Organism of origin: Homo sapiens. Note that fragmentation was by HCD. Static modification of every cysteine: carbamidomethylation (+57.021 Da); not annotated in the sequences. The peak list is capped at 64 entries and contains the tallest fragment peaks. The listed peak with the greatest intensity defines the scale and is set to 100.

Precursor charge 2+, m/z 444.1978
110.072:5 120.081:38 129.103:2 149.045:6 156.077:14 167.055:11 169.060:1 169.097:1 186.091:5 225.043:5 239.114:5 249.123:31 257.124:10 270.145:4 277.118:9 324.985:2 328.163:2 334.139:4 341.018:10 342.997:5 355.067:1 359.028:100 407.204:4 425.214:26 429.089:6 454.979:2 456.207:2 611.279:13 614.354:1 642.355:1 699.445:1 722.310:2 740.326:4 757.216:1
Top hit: FEGEPATH (firm)
Elemental formula: C39H54N10O14
Bonds covered: 7 of 7
Residues the ladder does not order: none
Marked peaks: H immonium = 110.072 | F immonium = 120.081 | y1 = 156.077 | internal PA = 169.097 | y2-H2O = 239.114 | a2 = 249.123 | y2 = 257.124 | internal PAT = 270.145 | b2 = 277.118 | y3 = 328.163 | b3 = 334.139 | y4-H2O = 407.204 | y4 = 425.214 | y6 = 611.279 | y7-H2O = 722.310 | y7 = 740.326